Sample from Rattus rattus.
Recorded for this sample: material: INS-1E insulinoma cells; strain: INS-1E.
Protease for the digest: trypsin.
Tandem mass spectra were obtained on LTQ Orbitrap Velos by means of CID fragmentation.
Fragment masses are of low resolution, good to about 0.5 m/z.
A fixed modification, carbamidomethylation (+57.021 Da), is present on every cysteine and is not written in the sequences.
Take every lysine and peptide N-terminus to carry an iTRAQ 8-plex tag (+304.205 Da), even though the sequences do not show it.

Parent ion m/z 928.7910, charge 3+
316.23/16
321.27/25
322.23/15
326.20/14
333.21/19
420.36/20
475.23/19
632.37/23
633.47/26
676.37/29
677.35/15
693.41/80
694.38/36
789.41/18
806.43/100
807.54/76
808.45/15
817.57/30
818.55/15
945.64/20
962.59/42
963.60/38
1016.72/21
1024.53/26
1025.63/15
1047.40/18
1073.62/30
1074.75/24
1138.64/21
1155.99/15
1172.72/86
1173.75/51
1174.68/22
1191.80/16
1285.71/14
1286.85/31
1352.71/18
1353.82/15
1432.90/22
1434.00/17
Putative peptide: DVLGQAQGVLFDCDGVLW[+31.9898]NGER
Certainty: very likely
Mods: dioxidation on W18
Monoisotopic mass: 2783.3491 Da
Precursor error: +0.7 ppm
Share of listed intensity explained: 64%
Backbone bonds with an ion: 12 of 21
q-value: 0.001
Order taken from the database: V2-L3, G4-Q5, A6-Q7, D12-D14, G15-V16, N19-R22
Peak assignments: b1 = 420.36, y4 = 475.23, b3 = 632.37, y5-NH3 = 676.37, y5-NH3 isotope = 677.35, y5 = 693.41, y5 isotope = 694.38, y6-NH3 = 789.41, y6 = 806.43, b5 = 817.57, b5 isotope = 818.55, y8 = 962.59, b7 = 1016.72, b8 = 1073.62, b8 isotope = 1074.75, b18++ = 1155.99, b9 = 1172.72, b9 isotope = 1173.75, b10 = 1285.71, y11 = 1352.71, y11 isotope = 1353.82, b11 = 1432.90, b11 isotope = 1434.00